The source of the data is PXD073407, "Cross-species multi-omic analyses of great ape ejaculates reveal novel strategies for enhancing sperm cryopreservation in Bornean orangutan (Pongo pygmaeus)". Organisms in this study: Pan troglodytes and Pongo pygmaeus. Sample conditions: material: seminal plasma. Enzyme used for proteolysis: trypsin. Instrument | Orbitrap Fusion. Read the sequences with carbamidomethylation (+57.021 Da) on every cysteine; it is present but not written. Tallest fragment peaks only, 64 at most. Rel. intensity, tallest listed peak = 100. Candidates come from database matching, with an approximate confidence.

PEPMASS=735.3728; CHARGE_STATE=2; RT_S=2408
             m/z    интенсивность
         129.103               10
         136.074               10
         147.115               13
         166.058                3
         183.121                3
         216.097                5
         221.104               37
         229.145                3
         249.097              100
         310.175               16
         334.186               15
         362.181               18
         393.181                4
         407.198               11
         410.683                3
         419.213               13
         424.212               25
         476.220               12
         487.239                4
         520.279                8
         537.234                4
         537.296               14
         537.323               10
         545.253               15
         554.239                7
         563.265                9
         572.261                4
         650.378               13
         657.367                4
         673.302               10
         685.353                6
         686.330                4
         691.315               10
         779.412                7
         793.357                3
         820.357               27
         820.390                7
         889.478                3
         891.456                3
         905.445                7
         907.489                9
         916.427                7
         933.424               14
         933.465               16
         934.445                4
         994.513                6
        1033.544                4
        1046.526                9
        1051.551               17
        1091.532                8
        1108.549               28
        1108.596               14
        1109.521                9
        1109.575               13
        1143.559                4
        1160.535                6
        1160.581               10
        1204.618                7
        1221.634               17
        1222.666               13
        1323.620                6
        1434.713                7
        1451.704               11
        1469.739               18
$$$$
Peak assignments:
* 147.115 = y1+ +K
* 310.175 = y2+ +Y
* 424.212 = y3+ +N
* 537.296 = y4+ +L
* 650.378 = y5+ +L
* 907.489 = y7+ +QE
* 994.513 = y8+ +S
* 1051.551 = y9+ +G
* 1108.549 = y10+ +G
* 1221.634 = y11+ +L
* 249.097 = b2+ +[Gln->pyro-Glu]-QH
* 362.181 = b3+ +L
* 476.220 = b5+ +GG
* 563.265 = b6+ +S
* 691.315 = b7+ +Q
* 820.357 = b8+ +E
* 410.683 = b8++
* 933.424 = b9+ +L
* 1046.526 = b10+ +L
* 1160.581 = b11+ +N
* 1323.620 = b12+ +Y
* 129.103 = y1-H2O+
* 407.198 = y3-NH3+
* 520.279 = y4-NH3+
* 889.478 = y7-H2O+
* 1033.544 = y9-H2O+
* 1091.532 = y10-NH3+
* 1204.618 = y11-NH3+
* 545.253 = b6-H2O+
* 673.302 = b7-H2O+
* 916.427 = b9-NH3+
* 1143.559 = b11-NH3+
* 221.104 = a2+
* 334.186 = a3+
* 905.445 = a9+
* 1469.739 = precursor+
* 216.097 = internal-SQ
* 136.074 = immonium Y
Top candidate: [Gln->pyro-Glu]-QHLGGSQELLNYK (near certain, 99%)
Mods: cyclisation to pyroglutamate on the N-terminus
Elemental formula: C65H100N18O21
Theoretical neutral mass: 1468.7310 Da
Species: Pongo pygmaeus
Observed mass: 1468.731 Da